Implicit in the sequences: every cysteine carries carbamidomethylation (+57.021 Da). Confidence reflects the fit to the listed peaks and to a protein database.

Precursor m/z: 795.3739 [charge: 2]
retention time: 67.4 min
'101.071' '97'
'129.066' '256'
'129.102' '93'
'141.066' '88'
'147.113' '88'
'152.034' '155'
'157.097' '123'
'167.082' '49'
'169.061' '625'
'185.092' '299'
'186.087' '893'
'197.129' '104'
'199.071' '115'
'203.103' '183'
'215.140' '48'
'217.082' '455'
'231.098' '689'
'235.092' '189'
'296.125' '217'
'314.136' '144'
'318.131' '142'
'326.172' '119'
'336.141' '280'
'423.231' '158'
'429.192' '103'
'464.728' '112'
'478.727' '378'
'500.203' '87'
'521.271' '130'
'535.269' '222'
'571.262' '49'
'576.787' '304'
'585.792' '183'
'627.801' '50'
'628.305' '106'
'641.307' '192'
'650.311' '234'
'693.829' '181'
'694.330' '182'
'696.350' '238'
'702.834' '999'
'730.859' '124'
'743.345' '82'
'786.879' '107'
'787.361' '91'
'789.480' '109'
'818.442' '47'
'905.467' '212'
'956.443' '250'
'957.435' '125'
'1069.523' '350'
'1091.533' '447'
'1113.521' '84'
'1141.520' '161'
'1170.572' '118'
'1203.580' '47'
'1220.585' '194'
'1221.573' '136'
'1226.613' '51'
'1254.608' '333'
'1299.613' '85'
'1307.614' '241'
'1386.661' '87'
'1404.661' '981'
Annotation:
* 235.092 = y2 +ES
* 336.141 = y3 +T
* 818.442 = y7
* 905.467 = y8 +S
* 1091.533 = y10 +GE
* 1220.585 = y11 +E
* 1307.614 = y12 +S
* 1404.661 = y13 +P
* 702.834 = y13 2+
* 186.087 = b2 +GQ
* 1141.520 = b11
* 571.262 = b11 2+
* 1254.608 = b12 +L
* 627.801 = b12 2+
* 217.082 = y2-H2O
* 318.131 = y3-H2O
* 1386.661 = y13-H2O
* 693.829 = y13-H2O 2+
* 169.061 = b2-NH3
* 1226.613 = a12
* 157.097 = PS-CO internal
* 167.082 = PS-H2O internal
* 185.092 = PS internal
* 197.129 = LT-H2O internal
* 203.103 = TE-CO internal
* 215.140 = LT internal
* 231.098 = TE internal
* 296.125 = PSE-H2O internal
* 314.136 = PSE internal
* 500.203 = PSEGE internal
* 101.071 = immonium Q
* 694.330 = y13-H2O 2+ 13C
ID: GQPSEGESRNVLTES
ID confidence: 0.99
Chemical formula: C63H104N20O28 | Theoretical neutral mass: 1588.7329 Da | Precursor mass error: +0.2 ppm | Bonds covered: 9 of 14 | Protein match: Glutamine amidotransferase-like class 1 domain-containing protein 3, mitochondrial (GATD3, P0DPI2) | Taxon: Homo sapiens | Precursor neutral mass: 1588.733 Da

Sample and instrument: The sample material stems from Homo sapiens. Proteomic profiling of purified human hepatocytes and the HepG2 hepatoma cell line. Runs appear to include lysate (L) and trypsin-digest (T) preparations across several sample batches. Experimental condition: method: Q Exactive, LC-MS/MS. Fragmented by HCD.